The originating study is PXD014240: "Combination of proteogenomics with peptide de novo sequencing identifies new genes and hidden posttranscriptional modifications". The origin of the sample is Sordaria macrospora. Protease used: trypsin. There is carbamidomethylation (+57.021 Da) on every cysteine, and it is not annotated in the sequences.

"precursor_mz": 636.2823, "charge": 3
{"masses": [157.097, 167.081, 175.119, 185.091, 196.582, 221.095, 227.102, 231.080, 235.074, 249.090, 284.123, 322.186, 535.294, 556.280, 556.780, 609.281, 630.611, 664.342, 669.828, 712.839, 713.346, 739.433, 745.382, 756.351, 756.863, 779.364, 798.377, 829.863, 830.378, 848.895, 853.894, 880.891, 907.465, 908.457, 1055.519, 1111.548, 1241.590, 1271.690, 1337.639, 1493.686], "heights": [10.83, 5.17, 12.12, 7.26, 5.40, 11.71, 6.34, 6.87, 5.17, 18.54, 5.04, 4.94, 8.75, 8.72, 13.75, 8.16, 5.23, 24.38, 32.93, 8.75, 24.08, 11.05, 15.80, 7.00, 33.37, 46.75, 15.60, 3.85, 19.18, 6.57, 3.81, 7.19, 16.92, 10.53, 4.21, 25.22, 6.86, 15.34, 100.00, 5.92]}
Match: M(ox)TM(ox)SSPEGFKDENVFR - 99%
Modifications: oxidation on M1 and oxidation on M3 | Chemical formula: C80H123N21O29S2 | Precursor mass error: +0.7 ppm | Explained intensity: 58% | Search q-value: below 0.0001 | Protein's organism: Sordaria macrospora | Measured neutral mass: 1905.825 Da | Order taken from the database: M1-T2, P6-E7, G8-F9, N13-V14
Interpreted peaks: y_1+ (175.12) | b_2-CH4SO+ (185.09) | a_2+ (221.10) | int PE (227.10) | b_2-H2O+ (231.08) | int M(ox)S (235.07) | b_2+ (249.09) | int PEG (284.12) | y_2+ (322.19) | y_4+ (535.29) | y_9++ (556.28) | parent-NH3+++ (630.61) | y_5+ (664.34) | y_12++ (712.84) | y_13++ (756.35) | y_6+ (779.36) | y_14++ (829.86) | y_7+ (907.47) | y_9+ (1111.55) | y_11+ (1337.64) | y_13-H2O+ (1493.69)